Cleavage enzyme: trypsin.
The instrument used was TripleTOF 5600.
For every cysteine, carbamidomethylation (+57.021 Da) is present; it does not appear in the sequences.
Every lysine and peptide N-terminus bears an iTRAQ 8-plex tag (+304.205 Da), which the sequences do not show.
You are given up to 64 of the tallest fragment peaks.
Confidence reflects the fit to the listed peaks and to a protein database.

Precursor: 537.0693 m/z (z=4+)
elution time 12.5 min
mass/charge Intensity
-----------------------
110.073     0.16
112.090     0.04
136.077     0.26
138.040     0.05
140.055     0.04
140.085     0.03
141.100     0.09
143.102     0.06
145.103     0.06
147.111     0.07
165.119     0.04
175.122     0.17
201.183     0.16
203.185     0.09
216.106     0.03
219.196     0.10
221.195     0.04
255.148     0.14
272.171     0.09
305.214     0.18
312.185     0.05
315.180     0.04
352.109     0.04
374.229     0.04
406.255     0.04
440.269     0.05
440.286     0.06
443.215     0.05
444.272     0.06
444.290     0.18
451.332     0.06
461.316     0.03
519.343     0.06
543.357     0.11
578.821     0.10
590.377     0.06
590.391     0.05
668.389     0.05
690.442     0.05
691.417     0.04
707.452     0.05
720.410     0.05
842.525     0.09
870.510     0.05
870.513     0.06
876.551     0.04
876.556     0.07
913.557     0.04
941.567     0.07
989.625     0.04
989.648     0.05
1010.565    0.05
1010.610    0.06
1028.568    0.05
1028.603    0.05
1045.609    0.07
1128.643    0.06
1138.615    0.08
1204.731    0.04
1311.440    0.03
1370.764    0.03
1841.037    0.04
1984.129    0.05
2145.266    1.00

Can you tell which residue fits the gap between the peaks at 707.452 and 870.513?
Gap of 163.061 observed, consistent with residue mass 163.063 for tyrosine (Y).

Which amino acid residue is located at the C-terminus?
It is arginine (R).

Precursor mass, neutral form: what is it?
It comes to 2144.248 Da, via (m/z − 1.00728) × 4.

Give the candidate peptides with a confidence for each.
RVFYASQLTAKPR [secure, 99%]

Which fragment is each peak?
2145.266	p
136.077	immonium Y
305.214	tag ion
175.122	y1
255.148	y2-NH3
543.357	b2-NH3
578.821	b7++
272.171	y2
1138.615	b7-H2O
941.567	b5
876.556	y5
870.513	b4
1010.565	b6-H2O
1028.568	b6
707.452	b3
989.648	y6
1204.731	y8
913.557	a5
1370.764	b9
461.316	b1

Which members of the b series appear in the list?
b1, b3, b4, b5, b6, b7 and b9.